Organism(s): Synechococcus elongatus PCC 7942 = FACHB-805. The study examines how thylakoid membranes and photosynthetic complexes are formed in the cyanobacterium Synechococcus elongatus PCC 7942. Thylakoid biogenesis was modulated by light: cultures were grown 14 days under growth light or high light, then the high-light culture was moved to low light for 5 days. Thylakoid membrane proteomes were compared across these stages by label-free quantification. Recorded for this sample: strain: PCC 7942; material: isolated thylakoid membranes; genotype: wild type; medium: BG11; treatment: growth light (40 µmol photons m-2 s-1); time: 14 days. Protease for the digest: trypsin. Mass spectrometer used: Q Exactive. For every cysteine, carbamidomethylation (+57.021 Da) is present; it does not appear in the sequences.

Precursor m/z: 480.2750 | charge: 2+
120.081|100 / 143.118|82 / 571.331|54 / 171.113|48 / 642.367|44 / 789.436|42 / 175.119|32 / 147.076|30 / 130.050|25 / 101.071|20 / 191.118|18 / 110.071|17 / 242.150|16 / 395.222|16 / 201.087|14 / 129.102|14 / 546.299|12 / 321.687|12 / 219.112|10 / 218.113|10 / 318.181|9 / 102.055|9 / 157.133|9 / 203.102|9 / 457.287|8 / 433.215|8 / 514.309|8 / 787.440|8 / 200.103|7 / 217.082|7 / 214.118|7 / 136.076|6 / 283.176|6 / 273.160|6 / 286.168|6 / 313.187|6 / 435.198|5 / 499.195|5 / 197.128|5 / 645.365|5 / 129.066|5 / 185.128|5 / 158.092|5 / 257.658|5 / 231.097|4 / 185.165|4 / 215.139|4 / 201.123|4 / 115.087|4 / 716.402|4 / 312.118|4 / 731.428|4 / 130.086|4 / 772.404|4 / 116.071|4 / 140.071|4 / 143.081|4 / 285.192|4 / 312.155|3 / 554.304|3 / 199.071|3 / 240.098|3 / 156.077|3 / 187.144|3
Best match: AVFAGGPGKR (0.99)
Theoretical neutral mass: 958.5348 Da
Explained intensity: 63%
Backbone bonds with an ion: 6 of 9
From protein: Phycobilisome rod-core linker polypeptide (Synpcc7942_2030, Q31LK9)
Position in protein: 194-203
Organism: Synechococcus elongatus
Fragment matches:
m/z 101.071: internal AG-CO
m/z 120.081: imm F
m/z 129.066: internal AG
m/z 143.118: a2
m/z 158.092: y1-NH3
m/z 171.113: b2
m/z 175.119: y1
m/z 191.118: internal FA-CO
m/z 219.112: internal FA
m/z 257.658: y5 2+
m/z 283.176: internal PGK
m/z 286.168: y6 2+
m/z 318.181: b3
m/z 321.687: y7 2+
m/z 395.222: y8 2+
m/z 457.287: y4
m/z 514.309: y5
m/z 554.304: y6-NH3
m/z 571.331: y6
m/z 642.367: y7
m/z 772.404: y8-NH3
m/z 789.436: y8